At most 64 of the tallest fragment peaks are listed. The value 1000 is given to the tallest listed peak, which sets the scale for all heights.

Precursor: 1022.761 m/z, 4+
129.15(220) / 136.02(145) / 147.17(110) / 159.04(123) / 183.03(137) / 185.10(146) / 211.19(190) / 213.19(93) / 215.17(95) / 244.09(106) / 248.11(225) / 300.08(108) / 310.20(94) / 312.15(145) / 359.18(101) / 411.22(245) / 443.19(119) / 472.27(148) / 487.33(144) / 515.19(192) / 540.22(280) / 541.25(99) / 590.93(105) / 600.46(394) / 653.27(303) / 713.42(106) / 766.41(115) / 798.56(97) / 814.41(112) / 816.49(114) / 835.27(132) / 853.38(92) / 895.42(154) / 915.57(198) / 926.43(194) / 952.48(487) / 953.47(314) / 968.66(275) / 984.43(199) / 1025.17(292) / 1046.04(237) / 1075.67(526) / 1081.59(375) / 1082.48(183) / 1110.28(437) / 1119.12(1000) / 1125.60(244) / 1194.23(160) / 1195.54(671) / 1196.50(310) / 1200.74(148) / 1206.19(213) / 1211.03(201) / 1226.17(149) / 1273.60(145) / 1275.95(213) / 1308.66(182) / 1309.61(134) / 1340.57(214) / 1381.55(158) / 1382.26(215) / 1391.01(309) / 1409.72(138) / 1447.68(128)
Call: WLKSPTTPVDPERQWNLTSPSEETLNEGEILEYTK
Estimated confidence: almost certain, 99%
Alternatives: none in contention
Modifications: none
Formula: C182H279N45O62
Theoretical neutral mass: 4087.0062 Da
Cleavages seen: 23 of 34
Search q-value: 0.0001
Protein's organism: Mus musculus
Order not shown by the fragments: W1-L2, K3-S4, P5-T6, P8-D10, P11-N16, P20-S21
Fragment matches: 147.17 [y1+], 248.11 [y2+], 411.22 [y3+], 540.22 [y4+], 653.27 [y5+], 766.41 [y6+], 895.42 [y7+], 952.48 [y8+], 1081.59 [y9+], 1195.54 [y10+], 1308.66 [y11+], 1409.72 [y12+], 926.43 [y16++], 300.08 [b2+], 515.19 [b4+], 713.42 [b6+], 814.41 [b7+], 1125.60 [b10+], 968.66 [b16++], 1025.17 [b17++], 1075.67 [b18++], 1119.12 [b19++], 1211.03 [b21++], 1275.95 [b22++], 1340.57 [b23++], 1391.01 [b24++], 1447.68 [b25++], 129.15 [y1-H2O+], 1110.28 [b19-H2O++], 136.02 [imm(Y)], 159.04 [imm(W)], 541.25 [y4+ isotope], 953.47 [y8+ isotope], 1082.48 [y9+ isotope], 1196.50 [y10+ isotope], 1309.61 [y11+ isotope]

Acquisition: The specimen is from Mus musculus. The proteins underwent trypsin digestion. Spectra from Orbitrap Fusion, fragmentation method HCD. Expect fragment mass errors of up to 0.5 m/z.